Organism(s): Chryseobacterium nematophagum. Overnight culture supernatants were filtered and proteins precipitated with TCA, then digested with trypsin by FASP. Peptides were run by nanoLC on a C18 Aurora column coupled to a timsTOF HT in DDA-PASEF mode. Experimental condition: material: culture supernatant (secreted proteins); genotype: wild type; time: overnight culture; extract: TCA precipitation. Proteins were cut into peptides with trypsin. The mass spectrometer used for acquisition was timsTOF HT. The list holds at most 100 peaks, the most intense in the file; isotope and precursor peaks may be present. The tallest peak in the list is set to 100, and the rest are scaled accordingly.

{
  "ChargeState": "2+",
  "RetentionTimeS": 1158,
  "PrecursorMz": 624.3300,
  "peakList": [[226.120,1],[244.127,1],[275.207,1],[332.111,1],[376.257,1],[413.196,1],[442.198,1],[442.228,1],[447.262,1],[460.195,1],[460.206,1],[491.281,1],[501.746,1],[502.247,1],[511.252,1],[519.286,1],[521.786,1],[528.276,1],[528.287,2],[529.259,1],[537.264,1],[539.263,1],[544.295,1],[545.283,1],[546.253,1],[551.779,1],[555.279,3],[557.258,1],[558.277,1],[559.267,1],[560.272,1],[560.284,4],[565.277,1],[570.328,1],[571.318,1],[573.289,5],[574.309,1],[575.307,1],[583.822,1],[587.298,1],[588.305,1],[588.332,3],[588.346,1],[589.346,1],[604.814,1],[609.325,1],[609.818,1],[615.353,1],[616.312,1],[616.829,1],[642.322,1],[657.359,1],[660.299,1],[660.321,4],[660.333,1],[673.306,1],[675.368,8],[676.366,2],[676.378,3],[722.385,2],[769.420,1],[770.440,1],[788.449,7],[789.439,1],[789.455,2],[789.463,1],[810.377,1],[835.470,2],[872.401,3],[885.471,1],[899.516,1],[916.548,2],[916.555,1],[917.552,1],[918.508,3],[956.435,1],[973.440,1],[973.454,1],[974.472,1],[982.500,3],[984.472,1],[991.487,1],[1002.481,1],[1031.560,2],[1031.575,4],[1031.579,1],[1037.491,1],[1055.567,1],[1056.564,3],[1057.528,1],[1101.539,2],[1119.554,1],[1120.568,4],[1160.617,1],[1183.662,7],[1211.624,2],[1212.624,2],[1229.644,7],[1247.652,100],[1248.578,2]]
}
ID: KHM(ox)LFQNSVK (0.90)
Modifications: oxidation on M3
Monoisotopic mass: 1246.6492 Da
Error: -3.0 ppm
Explained intensity: 52%
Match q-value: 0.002
Measured neutral mass: 1246.645 Da
Fragment matches: 413.20 (b3) | 447.26 (y4) | 501.75 (b8++) | 502.25 (b8++ 13C) | 528.29 (y9-CH4SO++) | 551.78 (y9-NH3++) | 558.28 (y5-NH3) | 560.28 (y9++) | 722.39 (y6) | 835.47 (y7) | 918.51 (y8-CH4SO) | 982.50 (y8) | 984.47 (b8-H2O) | 1002.48 (b8) | 1055.57 (y9-CH4SO) | 1101.54 (b9) | 1119.55 (y9) | 1247.65 (precursor)